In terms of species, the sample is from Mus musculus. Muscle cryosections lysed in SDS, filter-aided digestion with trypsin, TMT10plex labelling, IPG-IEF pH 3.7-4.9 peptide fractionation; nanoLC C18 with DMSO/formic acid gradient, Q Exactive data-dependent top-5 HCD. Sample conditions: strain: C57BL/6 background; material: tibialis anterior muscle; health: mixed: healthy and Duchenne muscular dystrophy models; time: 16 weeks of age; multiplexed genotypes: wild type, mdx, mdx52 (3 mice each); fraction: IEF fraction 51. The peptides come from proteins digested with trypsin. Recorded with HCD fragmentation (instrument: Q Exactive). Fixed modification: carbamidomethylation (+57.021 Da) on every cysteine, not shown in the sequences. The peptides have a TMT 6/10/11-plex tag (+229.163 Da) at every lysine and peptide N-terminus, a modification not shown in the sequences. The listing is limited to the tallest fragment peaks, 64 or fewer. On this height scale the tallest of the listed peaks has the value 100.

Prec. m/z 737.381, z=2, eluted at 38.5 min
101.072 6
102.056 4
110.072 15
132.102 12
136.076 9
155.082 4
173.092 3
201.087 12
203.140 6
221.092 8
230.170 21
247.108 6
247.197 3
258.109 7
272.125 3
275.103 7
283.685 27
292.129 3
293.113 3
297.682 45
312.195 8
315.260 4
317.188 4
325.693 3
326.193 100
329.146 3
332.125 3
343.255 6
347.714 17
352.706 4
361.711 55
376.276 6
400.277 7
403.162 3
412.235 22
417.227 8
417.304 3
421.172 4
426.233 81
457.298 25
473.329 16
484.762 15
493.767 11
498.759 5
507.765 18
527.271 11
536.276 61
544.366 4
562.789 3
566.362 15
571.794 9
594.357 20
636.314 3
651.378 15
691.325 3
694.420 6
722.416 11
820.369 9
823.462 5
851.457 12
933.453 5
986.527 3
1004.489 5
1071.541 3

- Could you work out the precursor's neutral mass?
  In daltons, 1472.747, from (m/z − 1.00728) × 2.

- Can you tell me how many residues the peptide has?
  Residue count: 13.

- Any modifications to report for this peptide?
  No modification to report.

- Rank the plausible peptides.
  IGGHGAEYGAEAL, probability 99%

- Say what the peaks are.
  426.233 b7²⁺ | 536.276 b9²⁺ | 361.711 b6²⁺ | 457.298 b3 | 230.170 tag ion | 594.357 b4 | 507.765 b8²⁺ | 651.378 b5 | 110.072 Imm-H | 566.362 a4 | 132.102 y1 | 851.457 b7 | 201.087 internal AE | 722.416 b6 | 527.271 b9-H2O²⁺ | 571.794 b10²⁺ | 136.076 Imm-Y | 417.227 b7-H2O²⁺ | 221.092 internal YG | 400.277 b2 | 258.109 internal GAE | 275.103 internal EY-H2O | 343.255 b1 | 203.140 y2 | 694.420 a6 | 498.759 b8-H2O²⁺ | 823.462 a7 | 315.260 a1 | 421.172 internal GAEY | 352.706 b6-H2O²⁺ | 102.056 Imm-E | 173.092 internal AE-CO | 292.129 internal YGA | 272.125 internal AEA | 636.314 b11²⁺ | 562.789 b10-H2O²⁺ | 329.146 internal GAEA | 1071.541 b9 | 293.113 internal EY

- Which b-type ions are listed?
  b1, b2, b3, b4, b5, b6, b7, b8, b9, b10 and b11.